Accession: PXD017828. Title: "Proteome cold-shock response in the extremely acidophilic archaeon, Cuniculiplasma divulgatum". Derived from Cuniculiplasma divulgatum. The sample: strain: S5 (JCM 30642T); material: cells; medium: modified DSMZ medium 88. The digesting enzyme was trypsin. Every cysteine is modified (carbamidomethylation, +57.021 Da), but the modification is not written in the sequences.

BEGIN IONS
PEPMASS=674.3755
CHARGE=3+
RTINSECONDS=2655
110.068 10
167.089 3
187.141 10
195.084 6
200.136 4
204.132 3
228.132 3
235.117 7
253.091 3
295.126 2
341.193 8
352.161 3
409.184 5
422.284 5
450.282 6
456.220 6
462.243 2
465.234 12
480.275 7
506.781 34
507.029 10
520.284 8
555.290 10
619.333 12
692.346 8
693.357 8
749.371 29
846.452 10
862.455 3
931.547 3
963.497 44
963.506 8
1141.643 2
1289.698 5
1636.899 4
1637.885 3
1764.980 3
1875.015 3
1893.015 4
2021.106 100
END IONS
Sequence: AGQKPHINLVTIGHVDHGK 0.99
Modifications: none; Error: +4.0 ppm; Intensity explained: 66%; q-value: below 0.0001; Source protein: Elongation factor 1-alpha (tuf, A0A1N5VKZ6); Protein's organism: Cuniculiplasma divulgatum
Peak labels:
2021.11,prec
963.50,y9
749.37,y7
619.33,b6
555.29,y5
846.45,b8
341.19,y3
692.35,y6
480.28,b9²⁺
456.22,y4
1289.70,y12
409.18,internal-GHVD
1636.90,y15
1893.02,y17
352.16,internal-HVD
1764.98,y16
204.13,y2
1875.02,b18
862.46,y8
1141.64,b11-H2O
462.24,internal-PHIN